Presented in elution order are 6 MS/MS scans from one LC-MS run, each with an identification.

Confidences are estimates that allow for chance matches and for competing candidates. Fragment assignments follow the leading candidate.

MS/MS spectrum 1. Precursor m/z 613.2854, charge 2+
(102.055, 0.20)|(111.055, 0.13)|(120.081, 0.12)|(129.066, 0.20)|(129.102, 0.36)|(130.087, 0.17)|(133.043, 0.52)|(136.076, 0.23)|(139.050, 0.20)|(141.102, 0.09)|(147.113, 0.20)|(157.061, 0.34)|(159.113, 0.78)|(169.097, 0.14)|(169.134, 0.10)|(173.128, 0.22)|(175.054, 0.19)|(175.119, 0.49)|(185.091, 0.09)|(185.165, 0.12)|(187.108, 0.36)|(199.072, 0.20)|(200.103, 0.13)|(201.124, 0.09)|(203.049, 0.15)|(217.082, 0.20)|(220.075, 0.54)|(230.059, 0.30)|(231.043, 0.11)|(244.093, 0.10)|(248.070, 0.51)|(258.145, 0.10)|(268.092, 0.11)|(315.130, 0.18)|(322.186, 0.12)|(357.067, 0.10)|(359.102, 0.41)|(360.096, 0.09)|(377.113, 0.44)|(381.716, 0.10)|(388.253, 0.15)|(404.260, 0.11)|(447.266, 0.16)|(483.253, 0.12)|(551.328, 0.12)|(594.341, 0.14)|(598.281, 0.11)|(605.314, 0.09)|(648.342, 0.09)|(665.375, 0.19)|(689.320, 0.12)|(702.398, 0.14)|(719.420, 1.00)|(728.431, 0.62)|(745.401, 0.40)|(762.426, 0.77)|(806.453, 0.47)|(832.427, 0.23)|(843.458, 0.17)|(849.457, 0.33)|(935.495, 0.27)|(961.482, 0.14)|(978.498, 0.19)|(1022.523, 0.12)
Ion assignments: {"y1": 175.119, "y3": 447.266, "y4": 594.341, "y5": 665.375, "y6": 762.426, "y6 2+": 381.716, "y7": 849.457, "y8": 978.498, "b2": 248.070, "b3": 377.113, "y5-NH3": 648.342, "y6-NH3": 745.401, "y7-NH3": 832.427, "y8-NH3": 961.482, "b2-H2O": 230.059, "b3-H2O": 359.102, "a1": 133.043, "a2": 220.075, "imm E": 102.055, "imm F": 120.081}
Best hit: C[Carbamidomethyl]SESPAFTK[Carbamyl]R
Confidence: very likely

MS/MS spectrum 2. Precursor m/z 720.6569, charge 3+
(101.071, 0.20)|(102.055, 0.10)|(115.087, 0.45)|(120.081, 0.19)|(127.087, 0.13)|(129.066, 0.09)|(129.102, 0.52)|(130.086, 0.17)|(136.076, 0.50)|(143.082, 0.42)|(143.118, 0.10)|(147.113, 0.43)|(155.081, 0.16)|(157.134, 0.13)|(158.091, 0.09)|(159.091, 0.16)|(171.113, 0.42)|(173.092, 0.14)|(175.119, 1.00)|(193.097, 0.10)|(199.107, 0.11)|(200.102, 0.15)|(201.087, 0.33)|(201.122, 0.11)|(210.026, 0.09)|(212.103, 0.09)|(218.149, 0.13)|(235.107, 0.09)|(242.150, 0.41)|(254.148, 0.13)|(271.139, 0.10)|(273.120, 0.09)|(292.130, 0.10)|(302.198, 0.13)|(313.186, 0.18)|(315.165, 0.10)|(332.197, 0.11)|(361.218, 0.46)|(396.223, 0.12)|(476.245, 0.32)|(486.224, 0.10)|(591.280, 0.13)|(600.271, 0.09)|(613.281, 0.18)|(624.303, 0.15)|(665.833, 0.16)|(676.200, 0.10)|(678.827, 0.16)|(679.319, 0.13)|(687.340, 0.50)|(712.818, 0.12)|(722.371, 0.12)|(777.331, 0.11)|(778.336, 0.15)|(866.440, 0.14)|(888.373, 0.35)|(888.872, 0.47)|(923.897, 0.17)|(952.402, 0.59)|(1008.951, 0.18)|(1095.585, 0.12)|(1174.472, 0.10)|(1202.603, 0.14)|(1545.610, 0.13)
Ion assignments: {"y1": 175.119, "y3": 361.218, "y4": 476.245, "y5": 591.280, "y13 2+": 778.336, "y15 2+": 888.373, "y16 2+": 923.897, "y17 2+": 952.402, "y18 2+": 1008.951, "b2": 143.082, "b4": 313.186, "y1-NH3": 158.091, "a2": 115.087, "internal ALG": 242.150, "internal AGY": 292.130, "imm Q": 101.071, "imm E": 102.055, "imm Y": 136.076, "y15 2+ iso1": 888.872}
Best hit: AALGAGYDSEAQYDRDDSVR isolated at M+1
Confidence: very likely

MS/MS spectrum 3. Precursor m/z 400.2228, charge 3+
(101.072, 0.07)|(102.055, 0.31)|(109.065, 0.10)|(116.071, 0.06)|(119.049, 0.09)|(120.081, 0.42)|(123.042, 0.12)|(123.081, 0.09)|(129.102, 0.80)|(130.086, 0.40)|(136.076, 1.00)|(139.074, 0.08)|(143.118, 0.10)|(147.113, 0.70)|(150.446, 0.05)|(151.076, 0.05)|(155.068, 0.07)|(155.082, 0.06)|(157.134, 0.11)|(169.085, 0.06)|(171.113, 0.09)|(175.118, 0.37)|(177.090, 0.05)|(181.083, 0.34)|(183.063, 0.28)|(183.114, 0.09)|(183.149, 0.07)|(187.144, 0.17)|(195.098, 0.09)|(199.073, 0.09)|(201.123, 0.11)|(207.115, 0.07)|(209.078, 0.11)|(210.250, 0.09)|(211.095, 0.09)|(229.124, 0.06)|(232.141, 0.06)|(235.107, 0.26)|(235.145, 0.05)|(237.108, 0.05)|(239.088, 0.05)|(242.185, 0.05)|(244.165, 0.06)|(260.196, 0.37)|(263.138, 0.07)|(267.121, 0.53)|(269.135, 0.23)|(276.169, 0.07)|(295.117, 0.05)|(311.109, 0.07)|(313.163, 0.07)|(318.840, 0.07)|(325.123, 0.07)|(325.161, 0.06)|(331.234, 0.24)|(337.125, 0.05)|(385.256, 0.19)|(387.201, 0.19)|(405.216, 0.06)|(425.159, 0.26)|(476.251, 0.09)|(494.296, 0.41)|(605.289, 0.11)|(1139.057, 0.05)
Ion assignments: {"y1": 147.113, "y2": 260.196, "y3": 331.234, "y4": 494.296, "b2": 276.169, "b3": 405.216, "b4": 476.251, "b5": 605.289, "y1-H2O": 129.102, "y1-NH3": 130.086, "y2-H2O": 242.185, "b3-H2O": 387.201, "imm E": 102.055, "imm F": 120.081, "imm Y": 136.076}
Best hit: KFEAEVYALK isolated at M+1
Confidence: near certain

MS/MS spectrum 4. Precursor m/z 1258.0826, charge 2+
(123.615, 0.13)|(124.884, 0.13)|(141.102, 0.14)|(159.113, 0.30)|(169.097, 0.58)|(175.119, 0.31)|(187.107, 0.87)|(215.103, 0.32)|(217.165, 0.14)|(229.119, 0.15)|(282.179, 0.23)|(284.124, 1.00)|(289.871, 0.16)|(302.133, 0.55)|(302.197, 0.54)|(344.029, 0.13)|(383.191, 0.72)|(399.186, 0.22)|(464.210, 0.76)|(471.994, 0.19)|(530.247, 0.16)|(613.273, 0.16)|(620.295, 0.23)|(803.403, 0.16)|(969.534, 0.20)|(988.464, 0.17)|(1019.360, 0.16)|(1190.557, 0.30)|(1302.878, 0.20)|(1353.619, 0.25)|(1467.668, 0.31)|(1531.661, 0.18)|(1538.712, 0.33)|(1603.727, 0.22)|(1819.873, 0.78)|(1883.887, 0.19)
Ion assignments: {"y1": 175.119, "y4": 464.210, "y6": 620.295, "y14": 1531.661, "y18": 1883.887, "b2": 215.103, "b3": 302.133, "b5": 530.247, "y10-CH4SO": 988.464, "y12-CH4SO": 1190.557, "y13-CH4SO": 1353.619, "y14-CH4SO": 1467.668, "y15-CH4SO": 1538.712, "y18-CH4SO": 1819.873, "b3-H2O": 284.124, "b4-H2O": 383.191, "b6-H2O": 613.273, "a2": 187.107, "internal PA-CO": 141.102, "internal PA": 169.097, "internal VE": 229.119, "internal PAI": 282.179, "internal ETPA": 399.186}
Best hit: DVSVETPAIANYTTGEVM[Oxidation]GVSSDR isolated at M+1
Confidence: very likely

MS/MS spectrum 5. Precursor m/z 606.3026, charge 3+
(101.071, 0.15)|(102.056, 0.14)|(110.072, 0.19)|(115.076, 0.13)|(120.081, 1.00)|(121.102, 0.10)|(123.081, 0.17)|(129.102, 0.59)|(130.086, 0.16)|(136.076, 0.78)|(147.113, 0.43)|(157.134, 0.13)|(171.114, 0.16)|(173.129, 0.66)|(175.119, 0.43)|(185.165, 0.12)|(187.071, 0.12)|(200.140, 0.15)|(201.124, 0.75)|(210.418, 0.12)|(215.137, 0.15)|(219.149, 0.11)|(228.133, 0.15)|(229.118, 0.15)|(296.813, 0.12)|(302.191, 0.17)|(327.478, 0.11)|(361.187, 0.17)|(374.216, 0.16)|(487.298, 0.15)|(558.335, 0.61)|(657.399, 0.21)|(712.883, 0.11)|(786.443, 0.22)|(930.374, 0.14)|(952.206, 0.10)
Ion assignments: {"y1": 175.119, "y3": 374.216, "y4": 487.298, "y5": 558.335, "y6": 657.399, "y7": 786.443, "b2": 171.114, "b9": 930.374, "imm Q": 101.071, "imm E": 102.056}
Best hit: LGEGDDLDDVEVALQAR isolated at M+2
Confidence: near certain

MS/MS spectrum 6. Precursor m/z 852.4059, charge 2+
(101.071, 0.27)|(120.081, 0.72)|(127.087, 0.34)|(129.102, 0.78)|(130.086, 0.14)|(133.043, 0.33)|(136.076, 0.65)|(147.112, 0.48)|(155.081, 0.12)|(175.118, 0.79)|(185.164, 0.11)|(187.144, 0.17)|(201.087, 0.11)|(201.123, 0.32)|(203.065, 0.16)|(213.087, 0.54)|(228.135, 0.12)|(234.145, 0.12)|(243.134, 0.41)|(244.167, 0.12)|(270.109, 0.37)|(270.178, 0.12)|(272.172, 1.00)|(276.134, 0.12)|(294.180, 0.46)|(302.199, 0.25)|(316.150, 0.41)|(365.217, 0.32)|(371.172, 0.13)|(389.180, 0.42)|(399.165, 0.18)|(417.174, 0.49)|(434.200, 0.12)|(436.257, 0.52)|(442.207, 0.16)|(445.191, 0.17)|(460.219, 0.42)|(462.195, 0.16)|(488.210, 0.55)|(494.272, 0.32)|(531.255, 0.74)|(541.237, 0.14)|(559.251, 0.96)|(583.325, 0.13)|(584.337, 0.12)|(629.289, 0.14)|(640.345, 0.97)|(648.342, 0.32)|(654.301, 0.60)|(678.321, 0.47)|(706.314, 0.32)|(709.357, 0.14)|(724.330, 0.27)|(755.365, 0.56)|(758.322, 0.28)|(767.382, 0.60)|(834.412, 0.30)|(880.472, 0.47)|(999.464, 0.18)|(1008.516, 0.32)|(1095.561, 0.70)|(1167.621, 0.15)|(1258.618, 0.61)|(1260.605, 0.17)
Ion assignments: {"y1": 175.118, "y4": 494.272, "y5": 654.301, "y6": 767.382, "y7": 880.472, "y8": 1008.516, "y9": 1095.561, "y10": 1258.618, "b2": 203.065, "b3": 316.150, "b4": 445.191, "imm Q": 101.071, "imm C(cam)": 133.043, "imm Y": 136.076}
Best hit: SDLEYSQLLC[Carbamidomethyl]GYVR isolated at M+1
Confidence: near certain

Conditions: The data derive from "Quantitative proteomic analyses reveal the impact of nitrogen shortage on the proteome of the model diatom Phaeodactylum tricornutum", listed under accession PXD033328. The sample was prepared from Phaeodactylum tricornutum. The study provides a reference proteome of the model diatom Phaeodactylum tricornutum under nitrogen shortage. Cells were grown for 7 days in triplicate flasks in nitrogen-rich (10N10P) or nitrate-free (00N10P) artificial seawater medium, and proteomes were compared by label-free quantitative proteomics. Conditions of this sample: strain: Pt1 CCMP2561; material: cells; time: 7 days. The digestion used trypsin. Recorded with HCD fragmentation (instrument: Q Exactive HF).